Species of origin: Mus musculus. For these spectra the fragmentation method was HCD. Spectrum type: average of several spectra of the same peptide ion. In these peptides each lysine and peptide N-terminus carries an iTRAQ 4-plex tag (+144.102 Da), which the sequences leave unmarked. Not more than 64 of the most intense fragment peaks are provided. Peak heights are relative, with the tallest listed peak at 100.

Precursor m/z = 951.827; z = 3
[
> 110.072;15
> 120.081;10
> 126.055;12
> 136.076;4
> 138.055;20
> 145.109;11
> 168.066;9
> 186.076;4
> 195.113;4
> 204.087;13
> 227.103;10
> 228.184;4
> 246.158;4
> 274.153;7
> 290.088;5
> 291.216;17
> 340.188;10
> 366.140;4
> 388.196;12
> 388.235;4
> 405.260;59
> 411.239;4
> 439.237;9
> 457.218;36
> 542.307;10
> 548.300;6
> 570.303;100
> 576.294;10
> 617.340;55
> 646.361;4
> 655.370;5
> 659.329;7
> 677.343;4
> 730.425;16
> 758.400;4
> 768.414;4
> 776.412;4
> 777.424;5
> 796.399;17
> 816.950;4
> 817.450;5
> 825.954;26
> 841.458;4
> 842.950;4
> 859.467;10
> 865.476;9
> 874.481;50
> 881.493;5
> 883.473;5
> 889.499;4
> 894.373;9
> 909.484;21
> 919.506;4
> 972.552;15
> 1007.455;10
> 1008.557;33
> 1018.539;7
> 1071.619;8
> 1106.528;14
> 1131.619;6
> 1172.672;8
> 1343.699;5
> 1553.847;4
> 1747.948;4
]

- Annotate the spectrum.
  291.216 → y1+
405.260 → y2+
617.340 → y4+
730.425 → y5+
859.467 → y6+
972.552 → y7+
1071.619 → y8+
1172.672 → y9+
655.370 → y10++
1553.847 → y12+
777.424 → y12++
825.954 → y13++
1747.948 → y14+
874.481 → y14++
274.153 → b1+
388.196 → b2+
894.373 → b6+
1007.455 → b7+
1106.528 → b8+
388.235 → y2-NH3+
841.458 → y6-H2O+
646.361 → y10-H2O++
816.950 → y13-H2O++
817.450 → y13-NH3++
865.476 → y14-H2O++
457.218 → b3-H3PO4+
570.303 → b4-H3PO4+
796.399 → b6-H3PO4+
909.484 → b7-H3PO4+
1008.557 → b8-H3PO4+
842.950 → b14-H3PO4++
246.158 → a1+
195.113 → internal-PP
227.103 → internal-PE
340.188 → internal-LPE
439.237 → internal-PPPF
576.294 → internal-PPPFH
677.343 → internal-PPPFHT
110.072 → Imm-H
120.081 → Imm-F
145.109 → intact tag

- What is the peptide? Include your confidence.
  {"ENS(ph)LPEIVPPPFHTVLELPDNK": "99%"}

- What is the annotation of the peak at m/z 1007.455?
  mz=1007.455; ion=b7+; description=the first 7 residues (ENSLPEI), charge 1+